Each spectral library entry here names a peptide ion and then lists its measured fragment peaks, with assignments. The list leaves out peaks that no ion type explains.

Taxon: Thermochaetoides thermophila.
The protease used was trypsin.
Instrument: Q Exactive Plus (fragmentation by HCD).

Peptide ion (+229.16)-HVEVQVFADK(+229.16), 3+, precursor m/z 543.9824
> 101.071:7 (immonium Q)
> 102.054:4 (immonium E)
> 110.071:14 (immonium H)
> 120.081:50 (immonium F)
> 230.169:26 (intact tag)
> 298.173:37 (b3++)
> 327.200:12 (internal VQV)
> 347.707:28 (b4++)
> 367.227:16 (b1)
> 376.275:75 (y1)
> 411.736:100 (b5++)
> 491.304:64 (y2)
> 562.340:67 (y3)
> 595.341:57 (b3)
> 694.409:61 (b4)
> 709.407:85 (y4)
> 808.474:25 (y5)
> 822.465:56 (b5)
> 921.537:25 (b6)
Estimated confidence: 99%

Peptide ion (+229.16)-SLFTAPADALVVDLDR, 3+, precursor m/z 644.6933
> 120.080:16 (immonium F)
> 141.102:8 (internal AP-CO)
> 169.096:11 (internal AP)
> 175.118:28 (y1)
> 185.128:2 (internal AL)
> 185.164:4 (internal LV-CO)
> 201.123:3 (internal DL-CO)
> 213.159:3 (internal LV)
> 229.117:4 (internal DL)
> 230.170:11 (intact tag)
> 273.118:6 (y2-NH3)
> 284.123:65 (internal PAD)
> 300.154:4 (internal DAL)
> 317.201:5 (b1)
> 355.160:21 (internal APAD)
> 402.290:3 (a2)
> 403.229:23 (y3)
> 430.285:15 (b2)
> 468.245:5 (internal PADAL)
> 518.255:20 (y4)
> 549.360:4 (a3)
> 577.353:22 (b3)
> 617.323:45 (y5)
> 650.404:4 (a4)
> 660.391:27 (b4-H2O)
> 678.401:43 (b4)
> 716.392:60 (y6)
> 721.444:9 (a5)
> 731.428:16 (b5-H2O)
> 749.438:100 (b5)
> 829.476:26 (y7)
> 900.511:17 (y8)
> 917.530:4 (b7)
> 1015.539:23 (y9)
> 1032.555:18 (b8)
> 1086.573:13 (y10)
> 1103.590:19 (b9)
> 1183.631:11 (y11)
> 1216.668:3 (b10)
> 1217.668:4 (b10 isotope)
Estimated confidence: 99%

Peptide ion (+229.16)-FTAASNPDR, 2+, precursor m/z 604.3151
> 112.087:5 (immonium R-NH3)
> 158.092:8 (y1-NH3)
> 175.118:100 (y1)
> 212.102:4 (internal AAS-H2O)
> 230.113:6 (internal AAS)
> 230.170:61 (intact tag)
> 273.119:6 (y2-NH3)
> 349.242:14 (a1)
> 370.171:37 (y3-NH3)
> 377.238:24 (b1)
> 387.198:13 (y3)
> 450.290:4 (a2)
> 478.285:15 (b2)
> 484.213:7 (y4-NH3)
> 501.240:4 (y4)
> 521.326:3 (a3)
> 549.322:22 (b3)
> 588.273:8 (y5)
> 595.312:16 (precursor-H2O++)
> 620.359:31 (b4)
> 659.308:12 (y6)
> 679.398:3 (a5)
> 689.379:7 (b5-H2O)
> 707.391:29 (b5)
> 730.347:18 (y7)
> 793.439:9 (a6)
> 803.424:12 (b6-H2O)
> 821.434:55 (b6)
> 831.392:41 (y8)
> 1033.512:50 (b8)
Estimated confidence: 99%

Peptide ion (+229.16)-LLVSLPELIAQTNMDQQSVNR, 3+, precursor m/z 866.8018
> 101.071:3 (immonium Q)
> 175.119:10 (y1)
> 199.107:8 (internal PE-CO)
> 199.180:2 (internal LI-CO)
> 200.102:6 (internal AQ)
> 216.097:4 (internal TN)
> 227.102:34 (internal PE)
> 227.175:2 (internal LI)
> 230.170:16 (intact tag)
> 272.135:4 (y2-NH3)
> 289.161:12 (y2)
> 301.150:3 (internal AQT)
> 315.257:5 (a1)
> 340.186:16 (internal LPE)
> 343.253:24 (b1)
> 388.229:3 (y3)
> 428.341:4 (a2)
> 453.269:3 (internal LPEL)
> 456.337:30 (b2)
> 475.261:18 (y4)
> 524.307:2 (internal PELIA)
> 555.405:20 (b3)
> 586.296:3 (y5-NH3)
> 603.320:10 (y5)
> 624.426:11 (b4-H2O)
> 642.438:35 (b4)
> 713.367:3 (y6-H2O)
> 714.352:7 (y6-NH3)
> 727.527:7 (a5)
> 731.378:29 (y6)
> 737.511:28 (b5-H2O)
> 755.521:100 (b5)
> 829.381:3 (y7-NH3)
> 846.402:19 (y7)
> 953.622:3 (a7)
> 977.443:14 (y8)
> 981.616:90 (b7)
> 1066.701:4 (a8)
> 1074.452:5 (y9-NH3)
> 1091.487:31 (y9)
> 1094.700:46 (b8)
> 1175.504:5 (y10-NH3)
> 1192.534:37 (y10)
> 1207.783:15 (b9)
> 1278.818:10 (b10)
> 1302.587:5 (y11-H2O)
> 1303.573:14 (y11-NH3)
> 1320.594:21 (y11)
> 1373.614:6 (y12-H2O)
> 1374.610:9 (y12-NH3)
> 1391.630:28 (y12)
> 1487.693:2 (y13-NH3)
> 1504.710:6 (y13)
Estimated confidence: 90%